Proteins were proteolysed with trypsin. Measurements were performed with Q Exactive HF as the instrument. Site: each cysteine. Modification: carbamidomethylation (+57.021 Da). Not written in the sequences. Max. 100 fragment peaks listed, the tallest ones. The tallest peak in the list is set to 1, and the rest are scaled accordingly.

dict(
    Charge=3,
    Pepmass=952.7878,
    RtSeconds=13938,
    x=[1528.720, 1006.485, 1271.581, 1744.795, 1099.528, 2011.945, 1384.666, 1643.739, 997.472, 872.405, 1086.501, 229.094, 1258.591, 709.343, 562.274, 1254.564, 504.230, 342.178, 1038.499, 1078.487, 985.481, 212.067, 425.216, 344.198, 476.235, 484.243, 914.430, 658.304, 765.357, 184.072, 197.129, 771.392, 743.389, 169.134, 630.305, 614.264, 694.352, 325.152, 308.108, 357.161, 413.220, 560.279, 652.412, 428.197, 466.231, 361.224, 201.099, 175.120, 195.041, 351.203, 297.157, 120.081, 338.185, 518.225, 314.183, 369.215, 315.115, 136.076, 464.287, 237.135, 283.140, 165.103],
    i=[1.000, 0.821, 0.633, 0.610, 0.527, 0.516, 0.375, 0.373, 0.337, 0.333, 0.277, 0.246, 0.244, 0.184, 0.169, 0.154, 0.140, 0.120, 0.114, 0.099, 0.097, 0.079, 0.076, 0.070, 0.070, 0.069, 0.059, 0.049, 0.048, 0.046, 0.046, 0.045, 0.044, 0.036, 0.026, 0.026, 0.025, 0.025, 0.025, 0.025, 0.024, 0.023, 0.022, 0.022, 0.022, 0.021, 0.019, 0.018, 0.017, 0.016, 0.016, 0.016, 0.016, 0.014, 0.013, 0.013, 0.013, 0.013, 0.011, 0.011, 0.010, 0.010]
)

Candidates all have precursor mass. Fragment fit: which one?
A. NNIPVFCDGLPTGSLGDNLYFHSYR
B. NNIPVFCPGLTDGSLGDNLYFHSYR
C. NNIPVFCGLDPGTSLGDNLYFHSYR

The answer is B, NNIPVFCPGLTDGSLGDNLYFHSYR. How many b and y ions does each candidate match? 16 for A, 18 for B and 15 for C.

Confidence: 0.99
Assignments: imm F (120.081), imm Y (136.076), internal-PV-CO (169.134), y1 (175.120), internal-PV (197.129), a2 (201.099), b2-NH3 (212.067), b2 (229.094), internal-FC (308.108), a3 (314.183), internal-CPG (315.115), b3-NH3 (325.152), y2 (338.185), b3 (342.178), internal-PVF (344.198), internal-PGLT (369.215), y3 (425.216), y6-NH3 2+ (428.197), y7-H2O 2+ (484.243), internal-PVFC (504.230), y4 (562.274), internal-PVFCPG (658.304), y5 (709.343), y6 (872.405), y7 (985.481), y18-H2O 2+ (997.472), y18 2+ (1006.485), y19 2+ (1086.501), y8 (1099.528), y10-NH3 (1254.564), y10 (1271.581), y11 (1384.666), y13 (1528.720), y14 (1643.739), y15 (1744.795), y18 (2011.945)